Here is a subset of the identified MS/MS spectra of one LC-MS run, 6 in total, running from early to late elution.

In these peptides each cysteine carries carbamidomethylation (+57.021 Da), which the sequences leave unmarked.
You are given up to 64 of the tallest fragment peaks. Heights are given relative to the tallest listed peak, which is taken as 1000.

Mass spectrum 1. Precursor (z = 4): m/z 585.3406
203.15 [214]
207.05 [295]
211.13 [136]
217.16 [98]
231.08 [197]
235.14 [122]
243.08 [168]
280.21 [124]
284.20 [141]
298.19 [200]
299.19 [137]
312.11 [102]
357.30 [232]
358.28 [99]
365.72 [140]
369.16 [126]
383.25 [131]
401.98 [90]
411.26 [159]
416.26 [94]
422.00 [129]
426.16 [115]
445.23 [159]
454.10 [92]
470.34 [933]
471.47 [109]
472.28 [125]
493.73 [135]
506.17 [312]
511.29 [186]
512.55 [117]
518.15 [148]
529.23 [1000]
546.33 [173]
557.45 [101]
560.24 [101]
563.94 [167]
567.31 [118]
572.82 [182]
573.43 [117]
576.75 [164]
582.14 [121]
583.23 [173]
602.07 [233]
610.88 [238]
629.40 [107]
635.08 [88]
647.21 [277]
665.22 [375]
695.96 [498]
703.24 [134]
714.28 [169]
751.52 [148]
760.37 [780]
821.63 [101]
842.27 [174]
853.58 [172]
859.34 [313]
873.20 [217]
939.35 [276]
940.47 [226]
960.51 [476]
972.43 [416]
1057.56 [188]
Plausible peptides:
1. STLLHLIHNDLAPAQGQILRK - 90%
Theoretical neutral mass: 2337.3281 Da; Precursor error: +2.2 ppm; Backbone bonds with an ion: 7 of 20
Peaks accounted for:
y_3: 416.26
y_9^2 or b_9-H2O^2: 506.17
y_4-H2O: 511.29
y_4: 529.23
b_10^2: 572.82
b_11^2: 629.40
b_6-H2O: 647.21
b_6: 665.22
y_6: 714.28
b_7-H2O: 760.37
y_7: 842.27

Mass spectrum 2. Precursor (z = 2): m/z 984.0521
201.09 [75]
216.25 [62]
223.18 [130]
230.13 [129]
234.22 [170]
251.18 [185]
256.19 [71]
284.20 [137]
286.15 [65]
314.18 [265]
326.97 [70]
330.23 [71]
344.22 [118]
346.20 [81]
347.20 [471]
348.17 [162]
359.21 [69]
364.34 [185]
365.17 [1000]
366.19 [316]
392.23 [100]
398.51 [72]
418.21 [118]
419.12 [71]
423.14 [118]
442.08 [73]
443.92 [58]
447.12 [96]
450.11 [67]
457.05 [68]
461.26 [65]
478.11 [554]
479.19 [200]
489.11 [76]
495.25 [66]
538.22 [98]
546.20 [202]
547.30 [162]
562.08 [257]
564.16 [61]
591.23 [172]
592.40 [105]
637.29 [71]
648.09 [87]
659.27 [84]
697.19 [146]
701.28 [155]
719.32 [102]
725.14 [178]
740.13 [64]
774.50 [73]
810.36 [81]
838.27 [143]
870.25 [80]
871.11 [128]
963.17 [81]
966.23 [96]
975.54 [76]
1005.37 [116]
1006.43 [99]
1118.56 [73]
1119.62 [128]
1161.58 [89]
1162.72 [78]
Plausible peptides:
1. NIHILGASGVGTSTLGAALSK - 99%
Theoretical neutral mass: 1966.0847 Da; Precursor error: +2.5 ppm; Backbone bonds with an ion: 13 of 20
Peaks accounted for:
y_2-H2O: 216.25
y_2: 234.22
y_3-NH3: 330.23
y_3: 347.20
b_3: 365.17
b_3 M+1: 366.19
y_4: 418.21
a_4: 450.11
b_4-NH3: 461.26
b_4: 478.11
b_4 M+1: 479.19
y_5: 489.11
y_6: 546.20
b_5: 591.23
b_6: 648.09
y_7: 659.27
b_7-H2O: 701.28
b_7: 719.32
y_11: 1005.37
y_13: 1161.58
y_13 M+1: 1162.72

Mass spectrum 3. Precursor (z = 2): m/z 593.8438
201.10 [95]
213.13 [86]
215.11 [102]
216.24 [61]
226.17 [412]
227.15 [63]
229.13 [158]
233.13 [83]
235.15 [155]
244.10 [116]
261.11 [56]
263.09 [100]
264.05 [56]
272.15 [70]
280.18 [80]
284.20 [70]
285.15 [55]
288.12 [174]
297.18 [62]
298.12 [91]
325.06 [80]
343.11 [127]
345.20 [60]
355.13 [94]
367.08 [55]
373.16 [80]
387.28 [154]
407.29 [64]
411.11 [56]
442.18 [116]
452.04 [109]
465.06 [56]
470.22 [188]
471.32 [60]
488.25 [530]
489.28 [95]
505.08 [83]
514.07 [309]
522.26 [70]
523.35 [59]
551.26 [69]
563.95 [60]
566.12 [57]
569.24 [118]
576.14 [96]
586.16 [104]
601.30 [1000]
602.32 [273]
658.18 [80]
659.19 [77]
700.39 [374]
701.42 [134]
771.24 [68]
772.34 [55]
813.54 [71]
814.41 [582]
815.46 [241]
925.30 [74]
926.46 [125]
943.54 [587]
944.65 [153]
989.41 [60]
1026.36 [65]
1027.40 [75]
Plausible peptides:
1. GSVENVLTVLR - 99%
Theoretical neutral mass: 1185.6717 Da; Precursor error: +1.1 ppm; Backbone bonds with an ion: 7 of 10
Peaks accounted for:
b_3-H2O: 226.17
b_3: 244.10
y_2: 288.12
a_4: 345.20
b_4-H2O: 355.13
b_4: 373.16
y_3: 387.28
y_4-H2O: 470.22
y_4-H2O M+1: 471.32
y_4: 488.25
y_4 M+1: 489.28
b_6-NH3: 569.24
b_6: 586.16
y_5: 601.30
y_5 M+1: 602.32
y_6: 700.39
y_6 M+1: 701.42
y_7: 814.41
y_7 M+1: 815.46
y_8-NH3: 926.46
y_8: 943.54
y_8 M+1: 944.65

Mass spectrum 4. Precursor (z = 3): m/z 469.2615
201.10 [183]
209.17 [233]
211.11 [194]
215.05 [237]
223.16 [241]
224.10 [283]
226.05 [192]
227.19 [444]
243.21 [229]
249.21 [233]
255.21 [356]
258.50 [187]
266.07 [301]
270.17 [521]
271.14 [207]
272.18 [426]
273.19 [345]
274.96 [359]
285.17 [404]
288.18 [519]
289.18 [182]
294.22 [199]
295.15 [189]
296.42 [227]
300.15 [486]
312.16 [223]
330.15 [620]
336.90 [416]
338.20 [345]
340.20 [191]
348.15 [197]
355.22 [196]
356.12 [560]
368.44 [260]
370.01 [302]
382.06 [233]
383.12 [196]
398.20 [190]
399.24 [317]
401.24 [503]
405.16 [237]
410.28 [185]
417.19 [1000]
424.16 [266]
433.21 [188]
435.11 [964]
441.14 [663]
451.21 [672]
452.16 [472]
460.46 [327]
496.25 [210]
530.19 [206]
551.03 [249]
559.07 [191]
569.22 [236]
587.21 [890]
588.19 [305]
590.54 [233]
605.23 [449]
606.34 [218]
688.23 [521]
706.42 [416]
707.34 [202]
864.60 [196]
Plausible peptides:
1. SSILWLTGLSGSGK - 99%
Theoretical neutral mass: 1404.7613 Da; Precursor error: +1.0 ppm; Backbone bonds with an ion: 6 of 13
Peaks accounted for:
b_3: 288.18
y_4: 348.15
b_4 or b_7^2: 401.24
y_9^2: 410.28
y_5: 435.11
y_6-H2O or b_10^2: 530.19
b_5-H2O: 569.22
b_5: 587.21
b_5 M+1: 588.19
y_7: 605.23
y_7 M+1: 606.34
y_8: 706.42
y_8 M+1: 707.34

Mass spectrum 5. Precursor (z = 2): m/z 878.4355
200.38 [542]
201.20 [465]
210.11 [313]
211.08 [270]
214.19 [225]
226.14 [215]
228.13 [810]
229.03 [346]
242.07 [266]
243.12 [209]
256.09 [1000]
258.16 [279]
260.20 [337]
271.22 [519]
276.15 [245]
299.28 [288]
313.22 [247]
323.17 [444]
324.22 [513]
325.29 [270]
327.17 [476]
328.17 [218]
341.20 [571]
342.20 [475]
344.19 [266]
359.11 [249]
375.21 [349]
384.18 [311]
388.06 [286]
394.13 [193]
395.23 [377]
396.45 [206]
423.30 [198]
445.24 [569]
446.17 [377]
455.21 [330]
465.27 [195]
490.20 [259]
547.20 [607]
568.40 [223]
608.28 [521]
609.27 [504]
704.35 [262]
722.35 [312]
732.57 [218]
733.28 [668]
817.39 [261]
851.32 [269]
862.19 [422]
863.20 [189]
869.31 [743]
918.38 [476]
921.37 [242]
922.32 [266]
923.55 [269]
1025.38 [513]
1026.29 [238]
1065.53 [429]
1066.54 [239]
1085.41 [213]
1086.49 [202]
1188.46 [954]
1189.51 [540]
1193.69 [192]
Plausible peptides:
1. AIAAQLYYEWGDVEK - 99%
Theoretical neutral mass: 1754.8516 Da; Precursor error: +2.8 ppm; Backbone bonds with an ion: 11 of 14
Peaks accounted for:
a_3: 228.13
b_3: 256.09
y_2-H2O: 258.16
y_2: 276.15
b_4: 327.17
y_3: 375.21
b_5: 455.21
y_4: 490.20
y_5: 547.20
b_6: 568.40
y_6: 733.28
y_7: 862.19
y_7 M+1: 863.20
p-H2O^2: 869.31
y_8: 1025.38
y_8 M+1: 1026.29
y_9: 1188.46
y_9 M+1: 1189.51

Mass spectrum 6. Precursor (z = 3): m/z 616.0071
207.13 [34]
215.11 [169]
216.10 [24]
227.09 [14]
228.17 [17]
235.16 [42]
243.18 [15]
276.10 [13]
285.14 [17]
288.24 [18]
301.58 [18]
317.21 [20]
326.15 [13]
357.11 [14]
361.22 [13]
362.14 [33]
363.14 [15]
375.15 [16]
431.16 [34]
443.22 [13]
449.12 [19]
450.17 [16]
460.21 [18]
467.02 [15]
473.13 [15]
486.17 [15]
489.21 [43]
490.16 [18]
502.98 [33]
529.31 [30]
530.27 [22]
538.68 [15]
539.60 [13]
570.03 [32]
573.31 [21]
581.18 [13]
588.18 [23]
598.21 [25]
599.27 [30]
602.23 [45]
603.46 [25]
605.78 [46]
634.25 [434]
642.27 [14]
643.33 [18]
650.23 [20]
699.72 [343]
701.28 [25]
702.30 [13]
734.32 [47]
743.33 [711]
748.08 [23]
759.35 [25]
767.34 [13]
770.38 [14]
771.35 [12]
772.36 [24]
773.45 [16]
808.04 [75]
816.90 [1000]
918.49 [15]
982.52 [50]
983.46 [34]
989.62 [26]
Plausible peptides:
1. DVFSMGARPIAVLNSLR - 99%
Theoretical neutral mass: 1844.9931 Da; Precursor error: +3.5 ppm; Backbone bonds with an ion: 10 of 16
Peaks accounted for:
b_2: 215.11
b_3: 362.14
b_4-H2O: 431.16
y_4: 489.21
y_4 M+1: 490.16
y_10^2: 570.03
b_11^2: 573.31
y_5: 602.23
y_12^2: 634.25
y_13^2: 699.72
y_6: 701.28
y_6 M+1: 702.30
y_14^2: 743.33
y_7: 772.36
y_15^2: 816.90
y_9: 982.52
y_9 M+1: 983.46

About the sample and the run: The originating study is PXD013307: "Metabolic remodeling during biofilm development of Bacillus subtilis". Derived from Bacillus subtilis subsp. subtilis NCIB 3610 = ATCC 6051 = DSM 10. Experimental condition: strain: NCIB 3610; material: pellicle biofilm cells; time: 32 h. Peptides were generated by digestion with trypsin. Fragmentation mode: HCD. Expect fragment mass errors of up to 0.5 m/z.